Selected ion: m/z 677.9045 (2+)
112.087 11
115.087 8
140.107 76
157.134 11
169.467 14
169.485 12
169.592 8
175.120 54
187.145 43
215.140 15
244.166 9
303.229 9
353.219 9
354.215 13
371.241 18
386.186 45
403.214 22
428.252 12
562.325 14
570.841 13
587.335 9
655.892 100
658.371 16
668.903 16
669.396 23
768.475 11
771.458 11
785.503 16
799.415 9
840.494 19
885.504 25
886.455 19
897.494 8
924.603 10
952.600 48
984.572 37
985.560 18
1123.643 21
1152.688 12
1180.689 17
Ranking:
#1 TIRVNLAK[Propionyl]PMR - 90%
Mods: propionylation on K8; Theoretical neutral mass: 1353.7915 Da; Precursor error: +2.2 ppm; Matched intensity: 58%; From protein: Peptidyl-prolyl cis-trans isomerase E (PPIE, Q9UNP9); Taxon: Homo sapiens; Observed mass: 1353.794 Da; Residues whose order the peaks leave open: T1-I2, P9-M10
Assigned peaks: 175.120 y1; 403.214 y3; 587.335 y4; 658.371 y5; 771.458 y6; 885.504 y7; 984.572 y8; 570.841 y9^2; 215.140 b2; 371.241 b3; 768.475 b7; 952.600 b8; 1180.689 b10; 386.186 y3-NH3; 1123.643 y9-NH3; 562.325 y9-NH3^2; 354.215 b3-NH3; 187.145 a2; 924.603 a8; 668.903 p-H2O^2; 669.396 p-NH3^2; 353.219 int(AK[Propionyl]P); 112.087 imm R-NH3

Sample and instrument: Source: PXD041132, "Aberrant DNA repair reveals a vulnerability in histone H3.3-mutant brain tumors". Species of origin: Homo sapiens. Recorded for this sample: strain: U2OS; material: cells (histone gel bands from total extract). The proteins were cleaved with trypsin. Setup: Q Exactive HF, HCD.